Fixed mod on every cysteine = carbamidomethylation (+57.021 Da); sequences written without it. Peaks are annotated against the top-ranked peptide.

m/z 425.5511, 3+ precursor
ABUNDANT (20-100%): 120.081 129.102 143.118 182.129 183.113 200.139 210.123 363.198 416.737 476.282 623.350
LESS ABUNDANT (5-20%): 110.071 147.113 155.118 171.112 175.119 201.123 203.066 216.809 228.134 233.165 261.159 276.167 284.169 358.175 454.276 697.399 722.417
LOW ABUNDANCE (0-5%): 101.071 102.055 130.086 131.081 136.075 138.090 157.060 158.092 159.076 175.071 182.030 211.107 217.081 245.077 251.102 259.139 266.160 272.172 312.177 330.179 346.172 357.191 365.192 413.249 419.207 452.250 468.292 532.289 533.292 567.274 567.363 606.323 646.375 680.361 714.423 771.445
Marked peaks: {"147.113": "y1 +K", "284.169": "y2 +H", "454.276": "y4 +AV", "567.363": "y5 +I", "714.423": "y6 +F", "771.445": "y7 +G", "159.076": "b2 +AS", "129.102": "y1-18", "130.086": "y1-17", "266.160": "y2-18", "697.399": "y6-17", "131.081": "a2", "102.055": "E immonium", "110.071": "H immonium", "120.081": "F immonium"}
Best candidate: ASDETGFIAVHK
Match probability: 0.99
Mods: none
Formula: C56H87N15O19
Theoretical neutral mass: 1273.6303 Da
Precursor mass error: +0.9 ppm
Backbone bonds with an ion: 7 of 11
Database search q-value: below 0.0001
Protein match: Bifunctional epoxide hydrolase 2 (Ephx2, P34914)
Residues: 409-420
Species: Mus musculus
Order not shown by the fragments: A1-S2, D3-T5, A9-V10

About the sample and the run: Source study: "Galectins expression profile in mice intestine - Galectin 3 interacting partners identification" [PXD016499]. Derived from Mus musculus. The sample: strain: C57BL/6; material: jejunum enterocytes. Proteolysis: trypsin. MS2 fragmentation method: HCD.